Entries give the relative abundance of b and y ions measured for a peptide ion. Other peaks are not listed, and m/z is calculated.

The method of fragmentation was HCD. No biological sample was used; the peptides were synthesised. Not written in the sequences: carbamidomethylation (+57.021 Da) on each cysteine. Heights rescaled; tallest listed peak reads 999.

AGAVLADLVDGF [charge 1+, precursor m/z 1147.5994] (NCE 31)
129.066	20	b2
166.086	20	y1
200.103	320	b3
223.108	50	y2
299.171	869	b4
338.135	80	y3
412.255	769	b5
437.203	70	y4
483.293	310	b6
550.287	30	y5
598.320	999	b7
711.404	519	b8
810.472	70	b9
925.499	30	b10

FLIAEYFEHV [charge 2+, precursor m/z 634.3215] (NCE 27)
255.145	160	y2
261.160	929	b2
374.244	160	b3
384.188	70	y3
445.281	50	b4
504.245	110	y8 2+
531.256	110	y4
560.787	10	y9 2+
574.324	20	b5
694.320	230	y5
823.362	370	y6
894.399	999	y7
1007.483	969	y8
1120.567	70	y9

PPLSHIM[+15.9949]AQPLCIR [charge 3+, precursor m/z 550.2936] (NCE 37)
175.119	120	y1
266.648	60	b5 2+
288.203	40	y2
308.197	20	b3
323.190	90	b6 2+
329.689	70	y5 2+
395.229	30	b4
396.707	290	b7 2+
432.226	70	b8 2+
448.234	110	y3
496.255	40	b9 2+
532.288	280	b5
561.318	130	y4
627.826	50	y10 2+
645.372	70	b6
658.370	999	y5
671.342	10	y11 2+
776.410	40	y13 2+
786.429	90	y6
792.407	10	b7
857.466	230	y7
863.444	40	b8
1004.502	70	y8
1117.586	40	y9

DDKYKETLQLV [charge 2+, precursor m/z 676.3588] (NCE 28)
118.086	170	y1
231.061	150	b2
231.170	989	y2
359.156	150	b3
359.229	170	y3
440.706	20	b7 2+
472.313	20	y4
497.248	110	b8 2+
522.219	260	b4
561.277	849	b9 2+
573.361	40	y5
617.819	999	b10 2+
618.845	220	y10 2+
650.314	120	b5
702.403	20	y6
779.357	120	b6
830.498	130	y7
880.405	110	b7
993.489	340	b8
1121.547	509	b9
1234.631	30	b10

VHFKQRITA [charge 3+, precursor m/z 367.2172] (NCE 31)
191.103	290	y2
237.135	999	b2
358.724	160	y6 2+
384.203	150	b3
398.732	210	b6 2+
432.259	180	y7 2+
455.275	40	b7 2+
460.288	260	y4
500.788	460	y8 2+
588.346	989	y5
716.441	979	y6
863.510	889	y7

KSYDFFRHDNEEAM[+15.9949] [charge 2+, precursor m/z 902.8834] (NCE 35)
166.053	999	y1
216.134	174	b2
237.090	608	y2
366.133	206	y3
379.198	119	b3
494.225	391	b4
541.264	54	b8 2+
582.741	22	y9 2+
598.778	206	b9 2+
641.293	76	b5
655.799	293	b10 2+
656.275	239	y10 2+
720.321	543	b11 2+
784.842	597	b12 2+
788.361	65	b6
820.360	304	b13 2+
838.836	43	y13 2+
861.304	54	y7
944.462	185	b7
1017.405	76	y8
1081.521	87	b8
1164.474	76	y9
1196.548	261	b9
1310.591	54	b10
1311.542	130	y10
1426.569	33	y11

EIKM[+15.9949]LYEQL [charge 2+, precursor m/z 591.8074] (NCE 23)
132.102	419	y1
243.134	932	b2
260.160	999	y2
389.203	432	y3
397.709	40	b6 2+
462.231	324	b7 2+
470.744	391	y7 2+
526.260	702	b8 2+
552.266	540	y4
631.348	432	b5
665.350	54	y5
794.412	540	b6
812.386	108	y6
923.454	945	b7
940.481	770	y7
1051.513	310	b8
1053.565	27	y8

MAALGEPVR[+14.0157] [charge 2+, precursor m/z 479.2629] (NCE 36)
189.135	310	y1
203.085	709	b2
274.122	559	b3
342.706	10	y6 2+
385.256	480	y3
514.298	80	y4
571.320	999	y5
684.404	390	y6
755.441	519	y7
826.478	250	y8

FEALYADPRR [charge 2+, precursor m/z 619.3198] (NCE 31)
175.119	280	y1
277.118	250	b2
348.155	410	b3
389.204	30	y6 2+
428.273	999	y3
445.746	50	y7 2+
461.239	130	b4
481.264	300	y8 2+
543.300	40	y4
545.786	90	y9 2+
614.337	80	y5
624.303	80	b5
695.340	90	b6
777.400	110	y6
810.367	140	b7
1063.521	40	b9
1090.564	10	y9